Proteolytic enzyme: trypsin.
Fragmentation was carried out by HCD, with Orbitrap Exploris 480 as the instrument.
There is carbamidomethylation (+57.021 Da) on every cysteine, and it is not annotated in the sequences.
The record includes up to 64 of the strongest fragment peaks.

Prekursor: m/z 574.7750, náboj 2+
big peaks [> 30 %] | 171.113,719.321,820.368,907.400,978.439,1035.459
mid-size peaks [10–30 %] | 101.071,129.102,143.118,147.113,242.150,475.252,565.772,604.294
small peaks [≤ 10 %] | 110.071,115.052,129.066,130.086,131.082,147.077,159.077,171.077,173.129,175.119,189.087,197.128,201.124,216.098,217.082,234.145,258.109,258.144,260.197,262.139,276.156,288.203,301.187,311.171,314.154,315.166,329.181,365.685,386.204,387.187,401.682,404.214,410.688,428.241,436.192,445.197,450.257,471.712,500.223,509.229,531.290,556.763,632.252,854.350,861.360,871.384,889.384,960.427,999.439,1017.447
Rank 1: LGASTDEAQEK
Confidence: almost certain, 99%
Chemical formula: C46H77N13O21
Calculated mass: 1147.5357 Da
Explained intensity: 83%
Bonds covered: 10 of 10
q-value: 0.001
Precursor neutral mass: 1147.535 Da
Order not fixed by the main ion series: none
Assignments: 101.07: Q immonium, 129.07: GA internal, 129.10: y1-18, 130.09: y1-17, 131.08: AS-28 internal, 143.12: a2, 147.11: y1, 159.08: AS internal, 171.08: ST-18 internal, 171.11: b2, 189.09: ST internal, 216.10: GAS internal, 217.08: TD internal, 242.15: b3, 258.11: QE internal, 258.14: y2-18, 276.16: y2, 301.19: a4, 311.17: b4-18, 329.18: b4, 386.20: y3-18, 387.19: y3-17, 401.68: y7-18^2, 404.21: y3, 410.69: y7^2, 445.20: y8-18^2, 475.25: y4, 509.23: y10-18^2, 565.77: precursor-18^2, 604.29: y5, 719.32: y6, 820.37: y7, 889.38: y8-18, 907.40: y8, 960.43: y9-18, 978.44: y9, 1017.45: y10-18, 1035.46: y10